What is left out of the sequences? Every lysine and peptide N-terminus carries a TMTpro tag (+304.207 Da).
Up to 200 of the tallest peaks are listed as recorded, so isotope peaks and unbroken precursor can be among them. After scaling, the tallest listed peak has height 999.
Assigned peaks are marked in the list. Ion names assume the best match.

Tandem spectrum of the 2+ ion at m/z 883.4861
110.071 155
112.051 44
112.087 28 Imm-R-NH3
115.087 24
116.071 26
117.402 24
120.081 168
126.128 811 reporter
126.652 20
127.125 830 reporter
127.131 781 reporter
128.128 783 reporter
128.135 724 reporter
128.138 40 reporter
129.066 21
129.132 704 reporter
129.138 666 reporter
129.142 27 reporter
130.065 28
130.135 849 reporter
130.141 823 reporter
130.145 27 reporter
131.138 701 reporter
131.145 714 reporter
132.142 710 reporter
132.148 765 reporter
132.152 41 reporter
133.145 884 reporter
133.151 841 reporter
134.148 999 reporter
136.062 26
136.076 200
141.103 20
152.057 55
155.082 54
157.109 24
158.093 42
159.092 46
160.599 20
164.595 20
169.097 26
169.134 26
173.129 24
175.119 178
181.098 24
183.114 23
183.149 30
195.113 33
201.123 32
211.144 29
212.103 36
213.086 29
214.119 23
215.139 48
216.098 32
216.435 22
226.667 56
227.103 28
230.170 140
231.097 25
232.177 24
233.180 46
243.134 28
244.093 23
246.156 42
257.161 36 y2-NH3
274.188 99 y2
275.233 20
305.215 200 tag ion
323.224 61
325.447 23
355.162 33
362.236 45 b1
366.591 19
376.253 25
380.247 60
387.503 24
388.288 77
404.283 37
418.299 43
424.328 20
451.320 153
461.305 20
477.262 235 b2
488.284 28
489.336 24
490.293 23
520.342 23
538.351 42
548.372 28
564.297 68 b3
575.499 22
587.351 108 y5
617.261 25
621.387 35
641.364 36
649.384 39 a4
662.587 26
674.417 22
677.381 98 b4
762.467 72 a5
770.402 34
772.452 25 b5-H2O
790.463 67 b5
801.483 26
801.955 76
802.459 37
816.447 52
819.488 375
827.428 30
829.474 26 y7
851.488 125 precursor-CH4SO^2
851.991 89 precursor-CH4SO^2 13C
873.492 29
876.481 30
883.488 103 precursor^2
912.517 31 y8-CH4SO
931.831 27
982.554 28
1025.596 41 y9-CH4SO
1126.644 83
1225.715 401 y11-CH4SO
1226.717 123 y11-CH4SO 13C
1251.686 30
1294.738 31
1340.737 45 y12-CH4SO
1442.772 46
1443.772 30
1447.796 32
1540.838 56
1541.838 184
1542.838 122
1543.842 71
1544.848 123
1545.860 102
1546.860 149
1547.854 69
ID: GN(deam)SIIM(ox)LEALERV
Estimated confidence: 0.85
Close rivals: something unlisted (0.15)
Mods: deamidation on N2 and oxidation on M6; Elemental formula: C70[13C]7H133N17[15N]2O25S; Intensity explained: 75%; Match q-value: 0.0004; Order not shown by the fragments: L7-E8, A9-E11, R12-V13

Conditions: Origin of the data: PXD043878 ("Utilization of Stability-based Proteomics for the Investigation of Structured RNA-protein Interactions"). The sample is from Homo sapiens. Digestion was done with trypsin. MS/MS on Orbitrap Exploris 480, fragmentation by HCD.